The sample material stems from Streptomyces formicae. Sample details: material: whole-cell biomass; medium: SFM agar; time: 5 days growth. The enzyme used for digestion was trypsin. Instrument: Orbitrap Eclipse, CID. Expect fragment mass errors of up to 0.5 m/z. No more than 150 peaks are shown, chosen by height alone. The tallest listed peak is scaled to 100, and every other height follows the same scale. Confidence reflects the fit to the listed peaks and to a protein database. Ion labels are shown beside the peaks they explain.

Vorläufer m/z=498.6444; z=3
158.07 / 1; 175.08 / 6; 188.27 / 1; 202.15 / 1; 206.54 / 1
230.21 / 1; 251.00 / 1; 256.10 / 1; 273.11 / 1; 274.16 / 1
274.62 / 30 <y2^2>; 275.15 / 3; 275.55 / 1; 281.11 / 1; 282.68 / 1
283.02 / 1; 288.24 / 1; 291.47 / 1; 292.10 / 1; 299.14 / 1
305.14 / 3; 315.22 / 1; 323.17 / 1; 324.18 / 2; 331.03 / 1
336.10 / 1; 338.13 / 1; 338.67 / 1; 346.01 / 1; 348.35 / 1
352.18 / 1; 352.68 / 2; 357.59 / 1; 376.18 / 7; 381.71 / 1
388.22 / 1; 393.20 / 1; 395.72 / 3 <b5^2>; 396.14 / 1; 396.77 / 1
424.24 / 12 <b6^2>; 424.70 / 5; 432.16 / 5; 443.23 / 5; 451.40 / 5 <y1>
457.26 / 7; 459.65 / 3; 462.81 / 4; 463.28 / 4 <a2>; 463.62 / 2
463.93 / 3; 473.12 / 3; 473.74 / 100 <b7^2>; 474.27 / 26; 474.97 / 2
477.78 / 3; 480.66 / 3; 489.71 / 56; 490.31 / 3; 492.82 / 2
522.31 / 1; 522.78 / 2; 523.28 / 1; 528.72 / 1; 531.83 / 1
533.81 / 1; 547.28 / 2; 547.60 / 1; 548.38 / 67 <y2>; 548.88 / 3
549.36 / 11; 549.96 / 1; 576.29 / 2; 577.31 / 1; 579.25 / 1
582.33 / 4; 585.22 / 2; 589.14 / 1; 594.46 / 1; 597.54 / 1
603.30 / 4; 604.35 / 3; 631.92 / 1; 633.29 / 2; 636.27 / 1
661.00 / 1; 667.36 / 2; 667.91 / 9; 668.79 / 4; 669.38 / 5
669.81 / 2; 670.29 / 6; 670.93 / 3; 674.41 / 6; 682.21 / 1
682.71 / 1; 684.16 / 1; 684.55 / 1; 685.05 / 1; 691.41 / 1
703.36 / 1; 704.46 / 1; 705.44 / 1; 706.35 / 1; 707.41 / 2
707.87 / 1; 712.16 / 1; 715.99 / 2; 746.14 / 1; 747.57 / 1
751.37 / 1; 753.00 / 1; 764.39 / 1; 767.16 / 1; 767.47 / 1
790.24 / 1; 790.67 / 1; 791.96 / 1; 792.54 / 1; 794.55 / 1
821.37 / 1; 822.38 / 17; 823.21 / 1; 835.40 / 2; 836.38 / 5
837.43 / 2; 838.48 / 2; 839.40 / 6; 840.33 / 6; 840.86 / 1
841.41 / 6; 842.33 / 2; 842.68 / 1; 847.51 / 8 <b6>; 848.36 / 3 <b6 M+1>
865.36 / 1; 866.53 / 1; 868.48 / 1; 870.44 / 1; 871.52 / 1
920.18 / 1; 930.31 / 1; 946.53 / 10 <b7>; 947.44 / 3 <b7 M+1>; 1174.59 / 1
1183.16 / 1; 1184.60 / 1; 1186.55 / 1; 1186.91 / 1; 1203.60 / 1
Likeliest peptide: [+304.2071]-EGTVVGVPK[+304.2071] (0.99)
Modifications: a TMTpro tag on the N-terminus and a TMTpro tag on K9
Chemical formula: C55[13C]14H118N12[15N]4O19
Theoretical neutral mass: 1492.9110 Da
Bonds covered: 4 of 8
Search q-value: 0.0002
Organism: Streptomyces formicae
Order not shown by the fragments: E1-V5